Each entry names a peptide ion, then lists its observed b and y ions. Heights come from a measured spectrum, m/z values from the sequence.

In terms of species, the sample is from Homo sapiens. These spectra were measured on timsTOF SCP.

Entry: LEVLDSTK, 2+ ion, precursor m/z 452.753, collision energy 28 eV
243.134 36 b(2)
335.193 72 y(3)
342.202 20 b(3)
450.219 39 y(4)
563.304 19 y(5)
570.313 18 b(5)
662.372 100 y(6)
791.415 39 y(7)

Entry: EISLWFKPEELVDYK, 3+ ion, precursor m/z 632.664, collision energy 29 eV
310.176 31 y(2)
330.166 38 b(3)
425.203 73 y(3)
496.750 60 y(8)^2+
524.271 33 y(4)
560.798 42 y(9)^2+
634.332 16 y(10)^2+
637.356 48 y(5)
727.372 100 y(11)^2+
766.398 26 y(6)
783.914 35 y(12)^2+
827.430 41 y(13)^2+
895.441 29 y(7)
992.494 17 y(8)
1267.657 49 y(10)

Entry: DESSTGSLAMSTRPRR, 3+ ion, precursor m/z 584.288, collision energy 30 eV
245.077 60 b(2)
332.109 28 b(3)
428.273 42 y(3)
487.769 100 y(8)^2+
584.374 9 y(4)
587.827 65 y(10)^2+
616.338 79 y(11)^2+
666.862 69 y(12)^2+
710.378 81 y(13)^2+
753.894 82 y(14)^2+

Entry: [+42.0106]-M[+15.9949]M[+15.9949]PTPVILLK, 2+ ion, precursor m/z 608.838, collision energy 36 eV
260.197 27 y(2)
337.089 35 b(2)
373.281 40 y(3)
486.365 100 y(4)
535.189 20 b(4)
585.433 23 y(5)
682.486 75 y(6)
731.310 26 b(6)
783.534 49 y(7)
880.587 84 y(8)
1027.622 21 y(9)

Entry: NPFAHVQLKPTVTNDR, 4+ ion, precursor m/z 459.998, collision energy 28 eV
290.146 48 y(2)
404.189 100 y(3)
505.237 43 y(4)
586.325 49 y(10)^2+
604.305 62 y(5)
635.859 70 y(11)^2+
704.389 24 y(12)^2+
802.405 46 y(7)
813.442 34 y(14)^2+
930.500 32 y(8)

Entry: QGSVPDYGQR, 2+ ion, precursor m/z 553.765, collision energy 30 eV
360.199 74 y(3)
372.188 53 b(4)
469.241 100 b(5)
523.262 53 y(4)
638.289 65 y(5)
735.342 97 y(6)
747.331 47 b(7)
921.442 28 y(8)
932.411 44 b(9)
978.464 44 y(9)